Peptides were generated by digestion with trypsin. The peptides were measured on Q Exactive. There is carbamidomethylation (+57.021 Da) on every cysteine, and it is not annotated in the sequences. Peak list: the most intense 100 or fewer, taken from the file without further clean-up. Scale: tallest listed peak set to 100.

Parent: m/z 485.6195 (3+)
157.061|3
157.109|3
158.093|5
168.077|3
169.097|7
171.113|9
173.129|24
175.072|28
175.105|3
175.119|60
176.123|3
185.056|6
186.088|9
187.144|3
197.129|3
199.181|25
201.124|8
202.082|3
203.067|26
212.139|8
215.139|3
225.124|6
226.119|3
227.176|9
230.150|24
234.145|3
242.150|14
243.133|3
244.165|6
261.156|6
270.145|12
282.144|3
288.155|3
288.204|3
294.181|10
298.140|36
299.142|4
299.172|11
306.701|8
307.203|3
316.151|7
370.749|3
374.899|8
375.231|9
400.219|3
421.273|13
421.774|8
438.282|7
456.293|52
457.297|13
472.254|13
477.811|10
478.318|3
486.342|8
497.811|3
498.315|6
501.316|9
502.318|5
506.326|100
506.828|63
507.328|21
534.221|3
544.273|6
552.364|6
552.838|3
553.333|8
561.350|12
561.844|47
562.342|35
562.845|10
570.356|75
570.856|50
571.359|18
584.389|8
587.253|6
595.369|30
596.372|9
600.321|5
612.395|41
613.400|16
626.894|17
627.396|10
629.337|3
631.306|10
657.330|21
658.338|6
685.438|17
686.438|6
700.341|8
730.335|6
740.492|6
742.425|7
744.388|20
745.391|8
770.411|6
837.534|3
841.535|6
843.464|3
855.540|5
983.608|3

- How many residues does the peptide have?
  Peptide length = 13 residues.

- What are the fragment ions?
  y1 175.119 | y5 612.395 | y5²⁺ 306.701 | y6 740.492 | y6²⁺ 370.749 | y7 841.535 | y7²⁺ 421.273 | y8²⁺ 477.811 | y9²⁺ 506.326 | y10²⁺ 570.356 | y11²⁺ 626.894 | b2 203.067 | b3 316.151 | b8 843.464 | y1-H2O 157.109 | y1-NH3 158.093 | y4-NH3 498.315 | y5-NH3 595.369 | y9-NH3²⁺ 497.811 | y10-H2O²⁺ 561.350 | y10-NH3²⁺ 561.844 | b2-H2O 185.056 | b3-H2O 298.140 | a2 175.072 | a3 288.155 | internal-PA 169.097 | internal-GI 171.113 | internal-SI-CO 173.129 | internal-QG 186.088 | internal-IT-CO 187.144 | internal-IT-H2O 197.129 | internal-SI 201.124 | internal-TK-H2O 212.139 | internal-IT 215.139 | internal-TK 230.150 | internal-IQ 242.150 | internal-IQG 299.172 | internal-QGIT 400.219 | internal-PAIR 438.282 | y1 iso1 176.123 | b3-H2O iso1 299.142 | y5²⁺ iso1 307.203 | y7²⁺ iso1 421.774 | y9²⁺ iso1 506.828 | y9²⁺ iso2 507.328 | y10-NH3²⁺ iso1 562.342 | y10-NH3²⁺ iso2 562.845 | y10²⁺ iso1 570.856 | y10²⁺ iso2 571.359 | y5-NH3 iso1 596.372 | y5 iso1 613.400 | y11²⁺ iso1 627.396

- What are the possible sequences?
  {"DSIQGITKPAIRR": "confident, 99%"}

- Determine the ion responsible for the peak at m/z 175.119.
  The ion at m/z 175.119 is y1, corresponding to the last residue (R), charge 1+.